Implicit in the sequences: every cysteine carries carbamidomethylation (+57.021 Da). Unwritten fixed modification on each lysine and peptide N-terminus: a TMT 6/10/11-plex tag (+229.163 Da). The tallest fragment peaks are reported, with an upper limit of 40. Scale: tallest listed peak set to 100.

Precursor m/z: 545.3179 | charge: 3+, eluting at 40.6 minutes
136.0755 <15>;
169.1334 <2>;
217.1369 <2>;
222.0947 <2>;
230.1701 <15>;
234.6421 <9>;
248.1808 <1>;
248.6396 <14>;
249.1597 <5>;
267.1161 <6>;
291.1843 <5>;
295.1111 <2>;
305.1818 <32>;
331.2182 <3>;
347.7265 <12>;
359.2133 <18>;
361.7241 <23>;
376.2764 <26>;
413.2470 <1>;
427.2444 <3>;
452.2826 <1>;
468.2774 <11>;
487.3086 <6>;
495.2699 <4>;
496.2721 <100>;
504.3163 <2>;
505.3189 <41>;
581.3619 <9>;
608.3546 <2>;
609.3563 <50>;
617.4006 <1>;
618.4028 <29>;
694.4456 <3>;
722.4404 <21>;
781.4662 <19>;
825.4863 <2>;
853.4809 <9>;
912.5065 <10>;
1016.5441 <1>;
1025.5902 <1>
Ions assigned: b2+ = 496.2721 | b3+ = 609.3563 | y2+ = 505.3189 | b3++ = 305.1818 | y3+ = 618.4028 | y1+ = 376.2764 | b4++ = 361.7241 | b4+ = 722.4404 | y4+ = 781.4662 | b1+ = 359.2133 | tag ion = 230.1701 | immonium Y = 136.0755 | b2++ = 248.6396 | a2+ = 468.2774 | y5+ = 912.5065 | a3+ = 581.3619 | b5+ = 853.4809 | int(MY-CO) = 267.1161 | y2-H2O+ = 487.3086 | b5++ = 427.2444 | a1+ = 331.2182 | a4+ = 694.4456 | int(MY) = 295.1111 | a5+ = 825.4863 | y6+ = 1025.5902 | b6+ = 1016.5441
Best hit: EHLLMYLEK, 99%
Formula: C70[13C]8H126N14[15N]2O19S
Error: +0.2 ppm
Intensity explained: 91%
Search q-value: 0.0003
Taxon: Rattus norvegicus

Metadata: organism=Rattus norvegicus. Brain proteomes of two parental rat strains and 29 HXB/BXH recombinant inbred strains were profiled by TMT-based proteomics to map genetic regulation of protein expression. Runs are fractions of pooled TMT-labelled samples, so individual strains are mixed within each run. Conditions of this sample: material: whole brain. Digested with trypsin. Recorded with HCD fragmentation (instrument: Orbitrap Fusion).